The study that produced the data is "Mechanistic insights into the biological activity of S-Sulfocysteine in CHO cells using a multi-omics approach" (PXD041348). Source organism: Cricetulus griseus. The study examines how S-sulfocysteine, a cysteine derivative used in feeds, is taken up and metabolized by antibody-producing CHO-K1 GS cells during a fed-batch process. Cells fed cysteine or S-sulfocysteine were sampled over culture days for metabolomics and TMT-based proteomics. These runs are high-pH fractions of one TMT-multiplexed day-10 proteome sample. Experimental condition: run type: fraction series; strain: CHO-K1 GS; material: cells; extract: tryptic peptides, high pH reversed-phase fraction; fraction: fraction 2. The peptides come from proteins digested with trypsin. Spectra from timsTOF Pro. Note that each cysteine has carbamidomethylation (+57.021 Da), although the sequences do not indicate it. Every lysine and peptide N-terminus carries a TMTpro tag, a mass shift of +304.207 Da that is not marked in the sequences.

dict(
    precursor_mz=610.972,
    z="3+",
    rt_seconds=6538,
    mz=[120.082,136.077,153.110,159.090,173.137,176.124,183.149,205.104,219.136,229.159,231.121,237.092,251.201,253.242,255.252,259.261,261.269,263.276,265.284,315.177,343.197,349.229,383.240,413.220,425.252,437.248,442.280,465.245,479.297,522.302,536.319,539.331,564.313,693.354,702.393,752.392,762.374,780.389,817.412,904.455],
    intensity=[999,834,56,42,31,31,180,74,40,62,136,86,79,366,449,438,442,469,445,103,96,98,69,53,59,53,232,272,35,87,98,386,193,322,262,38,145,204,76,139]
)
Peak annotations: 442.280 -> y4, 539.331 -> y5, 702.393 -> y6, 817.412 -> y7, 904.455 -> y8, 465.245 -> b1, 564.313 -> b2, 693.354 -> b3, 780.389 -> b4, 425.252 -> y4-NH3, 522.302 -> y5-NH3, 762.374 -> b4-H2O, 437.248 -> a1, 536.319 -> a2, 752.392 -> a4, 120.082 -> immonium F, 136.077 -> immonium Y
Putative IDs: {"CVESFSDYPPLGR": 0.99}
Modifications: only the fixed ones; Calculated monoisotopic mass: 1829.8943 Da; Cleavages seen: 9 of 12; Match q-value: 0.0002; Order not shown by the fragments: P10-R13